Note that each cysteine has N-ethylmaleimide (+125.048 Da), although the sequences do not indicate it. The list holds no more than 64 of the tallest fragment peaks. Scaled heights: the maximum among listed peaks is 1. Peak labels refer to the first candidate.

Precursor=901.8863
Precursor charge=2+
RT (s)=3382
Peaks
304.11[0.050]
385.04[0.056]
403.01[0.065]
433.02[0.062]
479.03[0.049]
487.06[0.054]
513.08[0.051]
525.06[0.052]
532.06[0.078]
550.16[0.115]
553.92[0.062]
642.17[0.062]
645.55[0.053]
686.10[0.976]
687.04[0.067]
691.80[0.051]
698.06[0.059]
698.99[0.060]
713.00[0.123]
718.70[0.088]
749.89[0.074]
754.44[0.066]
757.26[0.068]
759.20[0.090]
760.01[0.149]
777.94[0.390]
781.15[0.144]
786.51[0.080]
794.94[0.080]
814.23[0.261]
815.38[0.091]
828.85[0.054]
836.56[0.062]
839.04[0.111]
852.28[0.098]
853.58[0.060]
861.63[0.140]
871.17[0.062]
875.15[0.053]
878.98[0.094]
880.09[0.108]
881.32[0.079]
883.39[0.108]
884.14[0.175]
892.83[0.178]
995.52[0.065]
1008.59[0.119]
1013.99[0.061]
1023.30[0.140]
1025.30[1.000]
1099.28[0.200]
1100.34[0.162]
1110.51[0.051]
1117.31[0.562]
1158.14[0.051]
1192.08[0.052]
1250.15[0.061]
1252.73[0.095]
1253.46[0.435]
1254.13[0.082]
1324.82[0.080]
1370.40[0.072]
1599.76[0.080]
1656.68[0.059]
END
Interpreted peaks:
mz,ion
304.11,y2
433.02,y3
686.10,y6
757.26,y7
814.23,y8
1025.30,y10
513.08,y10^2
1253.46,y11
713.00,y13^2
479.03,b4
550.16,b5
777.94,b6
875.15,b7
1117.31,b10
1370.40,b13
760.01,b6-H2O
1099.28,b10-H2O
892.83,prec-H2O^2
687.04,y6 isotope
815.38,y8 isotope
Proposed peptide: DDFTACPNGAPGVEER, confident
Modifications: only the fixed ones; Molecular formula: C75H111N21O29S; Calculated mass: 1801.7577 Da; Precursor mass error: +0.2 ppm; Cleavages seen: 10 of 15; Measured neutral mass: 1801.758 Da; Order not shown by the fragments: D1-F3, P11-V13, E15-R16

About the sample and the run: The peptides result from digestion with trypsin. Acquired on Orbitrap Fusion Lumos with CID. Fragment m/z values are accurate only to about 0.5.